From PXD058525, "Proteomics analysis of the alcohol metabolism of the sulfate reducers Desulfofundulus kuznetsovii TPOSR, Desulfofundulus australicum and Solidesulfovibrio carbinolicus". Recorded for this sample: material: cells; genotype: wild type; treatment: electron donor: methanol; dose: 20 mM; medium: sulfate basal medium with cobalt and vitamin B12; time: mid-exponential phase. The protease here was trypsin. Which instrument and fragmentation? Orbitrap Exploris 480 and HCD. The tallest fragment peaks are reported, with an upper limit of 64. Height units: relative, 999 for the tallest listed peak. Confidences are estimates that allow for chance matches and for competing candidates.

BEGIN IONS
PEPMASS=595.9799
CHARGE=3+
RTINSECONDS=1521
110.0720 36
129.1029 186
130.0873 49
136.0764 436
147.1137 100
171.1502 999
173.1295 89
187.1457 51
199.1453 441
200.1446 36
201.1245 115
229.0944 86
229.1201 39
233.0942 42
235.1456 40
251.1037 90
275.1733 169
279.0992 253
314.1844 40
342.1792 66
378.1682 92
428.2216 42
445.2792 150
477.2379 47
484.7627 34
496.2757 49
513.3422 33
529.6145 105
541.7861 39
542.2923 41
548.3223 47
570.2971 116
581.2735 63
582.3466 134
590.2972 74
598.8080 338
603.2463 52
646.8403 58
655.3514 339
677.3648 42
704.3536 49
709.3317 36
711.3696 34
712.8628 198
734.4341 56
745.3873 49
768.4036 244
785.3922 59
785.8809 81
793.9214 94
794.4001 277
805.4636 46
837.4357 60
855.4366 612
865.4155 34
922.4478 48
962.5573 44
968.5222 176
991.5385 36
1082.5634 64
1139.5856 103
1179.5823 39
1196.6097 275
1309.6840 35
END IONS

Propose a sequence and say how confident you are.
- VVYDLGGNLSGEHGIGAK (confidence 99%)

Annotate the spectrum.
147.1137 y1 +K | 275.1733 y3 +GA | 445.2792 y5 +GI | 768.4036 y8 +GEH | 855.4366 y9 +S | 428.2216 y9^2 | 968.5222 y10 +L | 484.7627 y10^2 | 1082.5634 y11 +N | 541.7861 y11^2 | 1139.5856 y12 +G | 570.2971 y12^2 | 1196.6097 y13 +G | 598.8080 y13^2 | 1309.6840 y14 +L | 655.3514 y14^2 | 712.8628 y15^2 +D | 794.4001 y16^2 +Y | 199.1453 b2 +VV | 477.2379 b4 +YD | 129.1029 y1-H2O | 130.0873 y1-NH3 | 201.1245 y2-NH3 | 1179.5823 y13-NH3 | 646.8403 y14-NH3^2 | 785.3922 y16-H2O^2 | 785.8809 y16-NH3^2 | 171.1502 a2 | 229.0944 GGN internal | 229.1201 DL internal | 251.1037 YD-CO internal | 279.0992 YD internal | 342.1792 LGGN internal | 378.1682 VYD internal | 110.0720 imm(H) | 136.0764 imm(Y) | 542.2923 y11^2 M+1

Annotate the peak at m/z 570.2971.
The signal at m/z 570.2971 is annotated y12^2: the last 12 residues (GNLSGEHGIGAK), charge 2+.

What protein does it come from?
Glycolate oxidase (SAMN02745218_00504, A0A1M4ULP1, Desulfofundulus australicus), residues 415 to 432.

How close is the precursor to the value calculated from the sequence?
Calculated m/z: 595.9758; error: +6.8 ppm.